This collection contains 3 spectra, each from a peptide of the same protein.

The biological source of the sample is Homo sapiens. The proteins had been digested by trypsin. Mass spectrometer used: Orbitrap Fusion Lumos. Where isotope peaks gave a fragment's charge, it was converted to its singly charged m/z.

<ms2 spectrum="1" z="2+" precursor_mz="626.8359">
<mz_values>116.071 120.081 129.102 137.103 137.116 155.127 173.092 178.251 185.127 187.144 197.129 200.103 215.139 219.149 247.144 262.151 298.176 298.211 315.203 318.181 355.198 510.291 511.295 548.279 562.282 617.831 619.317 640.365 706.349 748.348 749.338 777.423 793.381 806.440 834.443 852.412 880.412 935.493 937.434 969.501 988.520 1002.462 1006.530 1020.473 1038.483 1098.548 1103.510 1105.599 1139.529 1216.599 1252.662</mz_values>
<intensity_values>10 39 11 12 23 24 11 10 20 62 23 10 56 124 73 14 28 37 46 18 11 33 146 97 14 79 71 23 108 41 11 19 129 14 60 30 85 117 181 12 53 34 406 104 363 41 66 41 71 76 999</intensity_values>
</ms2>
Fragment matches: 120.08 is immonium F, 137.12 is y1-H2O, 155.13 is y1, 219.15 is a2, 247.14 is b2, 318.18 is b3, 617.83 is p-H2O++, 640.37 is y5, 777.42 is y6, 806.44 is b8, 834.44 is y7, 935.49 is y8, 969.50 is b9, 988.52 is y9-H2O, 1006.53 is y9, 1098.55 is b10, 1105.60 is y10, 1252.66 is p
Interpretation: FVATGHGK[+8.0142]YEK[+8.0142] (confidence 99%)

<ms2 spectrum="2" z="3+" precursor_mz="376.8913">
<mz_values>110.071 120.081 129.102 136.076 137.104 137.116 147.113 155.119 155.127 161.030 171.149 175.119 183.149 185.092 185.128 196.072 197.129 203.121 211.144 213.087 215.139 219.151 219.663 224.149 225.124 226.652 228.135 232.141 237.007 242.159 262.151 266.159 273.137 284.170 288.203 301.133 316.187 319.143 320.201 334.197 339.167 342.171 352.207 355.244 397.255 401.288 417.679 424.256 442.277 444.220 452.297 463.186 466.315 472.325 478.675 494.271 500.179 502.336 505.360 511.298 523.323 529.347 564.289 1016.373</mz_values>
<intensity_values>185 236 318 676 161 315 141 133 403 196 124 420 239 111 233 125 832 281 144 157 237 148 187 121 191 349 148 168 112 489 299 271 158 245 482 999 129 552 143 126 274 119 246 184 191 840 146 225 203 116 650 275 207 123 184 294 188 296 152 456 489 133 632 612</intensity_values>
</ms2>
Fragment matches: 137.12 is y1-H2O, 155.13 is y1, 224.15 is b2, 226.65 is y4++, 242.16 is y2, 334.20 is b3-H2O, 352.21 is b3, 355.24 is y3, 452.30 is y4, 564.29 is b5
Interpretation: K[+8.0142]SQPDLPISK[+8.0142] (confidence 99%)

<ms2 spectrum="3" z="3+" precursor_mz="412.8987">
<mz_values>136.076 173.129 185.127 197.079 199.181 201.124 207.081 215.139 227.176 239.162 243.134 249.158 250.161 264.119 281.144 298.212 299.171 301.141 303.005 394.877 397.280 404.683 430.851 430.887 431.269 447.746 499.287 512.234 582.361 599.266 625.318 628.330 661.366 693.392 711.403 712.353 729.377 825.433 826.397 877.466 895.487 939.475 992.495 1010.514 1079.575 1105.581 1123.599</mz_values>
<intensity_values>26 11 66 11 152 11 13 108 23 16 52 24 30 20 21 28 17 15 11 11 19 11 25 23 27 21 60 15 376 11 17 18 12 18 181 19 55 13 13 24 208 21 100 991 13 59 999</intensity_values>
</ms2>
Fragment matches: 173.13 is int(SL-CO), 185.13 is y1, 199.18 is a2, 201.12 is int(SL), 227.18 is b2, 299.17 is y2, 499.29 is y4, 512.23 is int(DR[+10.0083]TE), 628.33 is y5, 712.35 is y6-NH3, 729.38 is y6, 825.43 is b7, 895.49 is y7, 992.50 is y8-H2O, 1010.51 is y8, 1105.58 is y9-H2O, 1123.60 is y9
Interpretation: LIDR[+10.0083]TESLNR[+10.0083] (confidence 99%)

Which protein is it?
Lymphocyte-specific protein 1 (LSP1, P33241).

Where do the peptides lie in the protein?
LIDRTESLNR (198-207), KSQPDLPISK (217-226), FVATGHGKYEK (320-330).

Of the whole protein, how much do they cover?
Coverage = 31/339 residues = 9%.